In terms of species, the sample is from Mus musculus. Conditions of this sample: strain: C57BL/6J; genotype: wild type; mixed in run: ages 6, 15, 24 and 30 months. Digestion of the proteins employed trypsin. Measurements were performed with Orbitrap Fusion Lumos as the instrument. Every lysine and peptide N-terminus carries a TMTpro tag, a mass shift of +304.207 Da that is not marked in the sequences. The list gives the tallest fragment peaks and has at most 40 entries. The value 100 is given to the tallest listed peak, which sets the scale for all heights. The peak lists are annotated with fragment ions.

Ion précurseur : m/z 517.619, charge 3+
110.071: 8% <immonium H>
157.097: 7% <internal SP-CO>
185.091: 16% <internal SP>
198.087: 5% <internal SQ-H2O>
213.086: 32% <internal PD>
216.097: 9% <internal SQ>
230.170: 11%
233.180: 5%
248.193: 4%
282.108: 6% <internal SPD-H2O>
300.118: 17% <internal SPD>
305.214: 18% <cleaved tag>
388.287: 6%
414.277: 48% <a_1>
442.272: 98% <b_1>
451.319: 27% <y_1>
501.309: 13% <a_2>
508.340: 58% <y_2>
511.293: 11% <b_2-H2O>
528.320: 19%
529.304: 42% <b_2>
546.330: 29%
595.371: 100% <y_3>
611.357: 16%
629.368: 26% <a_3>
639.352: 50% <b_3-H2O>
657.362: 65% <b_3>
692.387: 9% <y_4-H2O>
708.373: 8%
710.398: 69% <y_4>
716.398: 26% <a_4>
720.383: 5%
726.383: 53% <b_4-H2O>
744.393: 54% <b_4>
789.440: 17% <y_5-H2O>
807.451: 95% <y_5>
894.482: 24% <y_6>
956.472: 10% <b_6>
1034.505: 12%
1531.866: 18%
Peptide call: HSQSPDSGK
Estimated confidence: very strong
Elemental formula: C53[13C]14H109N15[15N]4O22
Theoretical neutral mass: 1549.8346 Da
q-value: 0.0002
Protein: Cingulin (Cgn, P59242)
Location: 442-450
Taxon: Mus musculus